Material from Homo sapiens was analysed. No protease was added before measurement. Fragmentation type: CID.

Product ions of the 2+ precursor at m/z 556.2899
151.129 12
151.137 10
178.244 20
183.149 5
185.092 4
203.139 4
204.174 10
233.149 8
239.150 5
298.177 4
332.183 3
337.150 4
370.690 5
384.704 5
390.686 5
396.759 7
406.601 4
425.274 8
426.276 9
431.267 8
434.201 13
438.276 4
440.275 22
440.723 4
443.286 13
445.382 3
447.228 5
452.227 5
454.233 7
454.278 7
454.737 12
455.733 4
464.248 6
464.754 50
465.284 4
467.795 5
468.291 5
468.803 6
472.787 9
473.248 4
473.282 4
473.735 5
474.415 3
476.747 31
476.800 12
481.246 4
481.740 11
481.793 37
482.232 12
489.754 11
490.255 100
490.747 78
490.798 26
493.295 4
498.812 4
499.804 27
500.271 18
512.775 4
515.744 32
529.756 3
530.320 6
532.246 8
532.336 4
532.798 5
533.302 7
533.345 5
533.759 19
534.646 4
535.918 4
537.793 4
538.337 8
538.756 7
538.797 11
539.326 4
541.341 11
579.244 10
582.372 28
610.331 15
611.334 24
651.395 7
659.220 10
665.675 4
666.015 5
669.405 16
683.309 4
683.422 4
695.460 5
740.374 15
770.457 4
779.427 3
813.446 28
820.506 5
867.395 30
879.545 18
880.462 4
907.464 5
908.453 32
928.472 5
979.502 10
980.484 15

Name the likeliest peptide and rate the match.
SPNPDREAIL - secure, 99%

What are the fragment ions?
mz,ion
490.747,b9 2+
867.395,b8
813.446,y7
980.484,b9
434.201,b8 2+
482.232,b9-NH3 2+
481.740,b9-H2O 2+
464.248,y8 2+
185.092,b2
512.775,y9 2+
455.733,y8-NH3 2+
Probably mixed in: RPQEVPAEAL, 2+, precursor 555.30. Ions: y2 203.139, y3 332.183, y5 500.271, b5 610.331, b8 907.464